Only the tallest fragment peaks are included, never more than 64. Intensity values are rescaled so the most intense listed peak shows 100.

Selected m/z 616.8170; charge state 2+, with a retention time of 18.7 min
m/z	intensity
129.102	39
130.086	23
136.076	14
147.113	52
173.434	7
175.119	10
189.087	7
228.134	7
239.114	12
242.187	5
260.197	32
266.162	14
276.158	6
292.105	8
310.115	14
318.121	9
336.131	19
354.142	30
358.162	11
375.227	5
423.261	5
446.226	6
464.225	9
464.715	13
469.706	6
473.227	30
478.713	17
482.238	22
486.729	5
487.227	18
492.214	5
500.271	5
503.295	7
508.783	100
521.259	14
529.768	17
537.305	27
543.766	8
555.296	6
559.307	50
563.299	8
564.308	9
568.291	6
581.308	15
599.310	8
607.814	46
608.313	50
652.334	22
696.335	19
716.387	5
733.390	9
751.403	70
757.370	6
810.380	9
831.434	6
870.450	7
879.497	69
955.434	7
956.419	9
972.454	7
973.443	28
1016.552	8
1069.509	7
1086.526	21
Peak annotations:
| m/z | ion |
|---|---|
| 147.113 | y1 +K |
| 260.197 | y2 +L |
| 423.261 | y3 +Y |
| 537.305 | y4 +N |
| 652.334 | y5 +D |
| 751.403 | y6 +V |
| 879.497 | y7 +K |
| 1016.552 | y8 +H |
| 508.783 | y8^2 |
| 559.307 | y9^2 +T |
| 354.142 | b3 +DTH |
| 482.238 | b4 +K |
| 581.308 | b5 +V |
| 696.335 | b6 +D |
| 810.380 | b7 +N |
| 973.443 | b8 +Y |
| 487.227 | b8^2 |
| 1086.526 | b9 +L |
| 543.766 | b9^2 |
| 129.102 | y1-H2O |
| 130.086 | y1-NH3 |
| 242.187 | y2-H2O |
| 733.390 | y6-H2O |
| 500.271 | y8-NH3^2 |
| 336.131 | b3-H2O |
| 464.225 | b4-H2O |
| 563.299 | b5-H2O |
| 955.434 | b8-H2O |
| 956.419 | b8-NH3 |
| 478.713 | b8-NH3^2 |
| 1069.509 | b9-NH3 |
| 189.087 | a2 |
| 607.814 | precursor-H2O^2 |
| 608.313 | precursor-NH3^2 |
| 239.114 | internal TH |
| 266.162 | internal HK |
| 492.214 | internal VDNY |
| 136.076 | Imm-Y |
Assignment: DTHKVDNYLK
Conf.: 99%
PTMs: none
Chemical formula: C54H85N15O18
Monoisotopic mass: 1231.6197 Da
Mass error: -0.2 ppm
Backbone bonds with an ion: 9 of 9
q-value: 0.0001
Protein: Prolactin-3B1 (Prl3b1, P09586)
Location: 201-210
Species: Mus musculus
Observed mass: 1231.619 Da
Order not fixed by the main ion series: none

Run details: Species sampled: Mus musculus. Sample conditions: material: placental extracellular vesicles; time: embryonic day 10.5; extract: size exclusion chromatography EVs, gel band. Proteolytic enzyme: trypsin. The instrument used was Orbitrap Fusion.